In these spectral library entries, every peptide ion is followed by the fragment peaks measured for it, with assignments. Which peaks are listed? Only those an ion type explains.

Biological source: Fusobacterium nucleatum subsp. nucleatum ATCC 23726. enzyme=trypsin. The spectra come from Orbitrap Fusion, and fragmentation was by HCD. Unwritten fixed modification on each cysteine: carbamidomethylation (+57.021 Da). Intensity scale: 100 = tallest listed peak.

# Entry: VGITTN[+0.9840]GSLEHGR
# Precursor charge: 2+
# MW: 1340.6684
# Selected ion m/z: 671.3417
质荷比 | 相对强度 | 归属
129.102 | 100 | a2
157.097 | 8 | b2
232.141 | 9 | y2
272.161 | 9 | int. GIT
369.200 | 24 | y3
378.194 | 8 | y7 2+
435.708 | 11 | y8 2+
486.232 | 12 | y9 2+
498.243 | 9 | y4
536.755 | 8 | y10 2+
698.360 | 8 | y6
755.381 | 51 | y7
853.389 | 8 | y8-NH3
870.408 | 59 | y8
971.455 | 52 | y9
1072.503 | 41 | y10
END
P(correct): 99%